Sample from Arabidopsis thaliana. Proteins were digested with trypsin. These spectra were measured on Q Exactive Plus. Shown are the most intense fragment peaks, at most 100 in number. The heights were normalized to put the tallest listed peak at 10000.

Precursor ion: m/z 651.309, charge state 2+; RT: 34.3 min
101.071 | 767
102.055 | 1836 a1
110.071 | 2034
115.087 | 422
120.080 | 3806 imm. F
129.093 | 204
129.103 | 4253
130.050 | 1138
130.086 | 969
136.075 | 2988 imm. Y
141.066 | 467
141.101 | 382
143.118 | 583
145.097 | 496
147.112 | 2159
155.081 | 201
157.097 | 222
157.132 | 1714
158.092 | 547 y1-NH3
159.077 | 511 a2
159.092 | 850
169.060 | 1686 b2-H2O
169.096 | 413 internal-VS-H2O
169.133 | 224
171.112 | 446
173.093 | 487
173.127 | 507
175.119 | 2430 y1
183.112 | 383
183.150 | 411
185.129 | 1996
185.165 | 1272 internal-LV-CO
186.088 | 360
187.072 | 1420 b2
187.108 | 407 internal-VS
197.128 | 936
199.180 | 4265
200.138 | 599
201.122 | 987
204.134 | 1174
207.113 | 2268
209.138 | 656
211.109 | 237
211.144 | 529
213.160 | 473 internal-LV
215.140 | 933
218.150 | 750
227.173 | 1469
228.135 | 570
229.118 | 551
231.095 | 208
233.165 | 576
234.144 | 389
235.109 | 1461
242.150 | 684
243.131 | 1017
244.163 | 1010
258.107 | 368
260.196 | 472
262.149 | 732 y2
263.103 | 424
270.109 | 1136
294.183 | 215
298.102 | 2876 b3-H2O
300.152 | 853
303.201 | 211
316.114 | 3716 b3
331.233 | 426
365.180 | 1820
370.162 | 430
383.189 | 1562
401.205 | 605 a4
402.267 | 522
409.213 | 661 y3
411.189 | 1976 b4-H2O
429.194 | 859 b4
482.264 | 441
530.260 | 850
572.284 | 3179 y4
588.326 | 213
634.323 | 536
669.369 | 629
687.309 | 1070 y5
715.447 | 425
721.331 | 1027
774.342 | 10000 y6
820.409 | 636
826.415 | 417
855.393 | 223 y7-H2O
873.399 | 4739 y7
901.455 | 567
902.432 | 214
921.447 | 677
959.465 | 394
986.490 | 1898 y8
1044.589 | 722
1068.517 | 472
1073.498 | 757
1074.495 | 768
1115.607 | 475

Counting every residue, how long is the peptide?
11 residues.

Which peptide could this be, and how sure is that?
EGELVSDYFSR (0.99)
Likely co-fragmented peptide: SFFTVSGEVDSK (2+, m/z 651.82): y1 147.112, y2 234.144, b2 235.109, y7 721.331, y8 820.409, y9 921.447, y10 1068.517